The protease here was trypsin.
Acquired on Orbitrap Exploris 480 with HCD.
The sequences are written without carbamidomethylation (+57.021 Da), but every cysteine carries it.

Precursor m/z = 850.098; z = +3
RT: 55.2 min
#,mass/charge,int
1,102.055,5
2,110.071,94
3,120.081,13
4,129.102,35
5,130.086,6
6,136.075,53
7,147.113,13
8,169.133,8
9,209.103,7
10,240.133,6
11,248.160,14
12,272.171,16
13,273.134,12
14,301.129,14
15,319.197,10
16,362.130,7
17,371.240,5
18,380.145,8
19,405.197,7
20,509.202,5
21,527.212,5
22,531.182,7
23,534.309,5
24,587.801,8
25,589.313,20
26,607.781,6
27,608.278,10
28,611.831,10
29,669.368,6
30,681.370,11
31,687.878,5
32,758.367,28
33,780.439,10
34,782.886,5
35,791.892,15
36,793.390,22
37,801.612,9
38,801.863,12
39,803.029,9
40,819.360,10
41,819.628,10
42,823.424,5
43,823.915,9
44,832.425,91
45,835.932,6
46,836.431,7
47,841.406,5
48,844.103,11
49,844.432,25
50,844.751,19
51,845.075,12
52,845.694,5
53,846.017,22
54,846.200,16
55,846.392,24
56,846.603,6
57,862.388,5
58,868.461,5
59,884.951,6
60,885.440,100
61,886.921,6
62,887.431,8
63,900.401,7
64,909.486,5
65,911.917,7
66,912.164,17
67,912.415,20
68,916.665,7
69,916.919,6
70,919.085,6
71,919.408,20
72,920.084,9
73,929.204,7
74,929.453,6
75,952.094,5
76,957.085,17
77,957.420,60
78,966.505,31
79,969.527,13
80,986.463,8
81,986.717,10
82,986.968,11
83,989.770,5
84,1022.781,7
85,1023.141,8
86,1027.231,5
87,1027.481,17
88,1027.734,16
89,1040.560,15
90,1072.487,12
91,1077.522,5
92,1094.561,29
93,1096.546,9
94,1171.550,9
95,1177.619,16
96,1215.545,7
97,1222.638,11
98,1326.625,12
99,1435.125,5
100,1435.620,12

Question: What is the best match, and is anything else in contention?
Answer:
  TGRGPTVTDPNTEKQGEVFYVPR (0.99)

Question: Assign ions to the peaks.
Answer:
mz,ion
885.440,b9
832.425,y14++
136.075,immonium Y
966.505,y8
1094.561,y9
272.171,y2
791.892,b15++
120.081,immonium F
1326.625,b13
681.370,y5
611.831,y10++
780.439,y6
823.915,y14-NH3++
1096.546,b11
669.368,b7
371.240,y3
102.055,immonium E
909.486,y7
823.424,y14-H2O++
782.886,b15-H2O++
Probable co-eluting peptide: HYDDQGRKVDEYGNVERQTDEYGNPVHATSVTYVATK [z=5] - y1 147.113, y2 248.160, b2 301.129, y3 319.197, b4 531.182, y9 969.527, y10 1040.560, y11 1177.619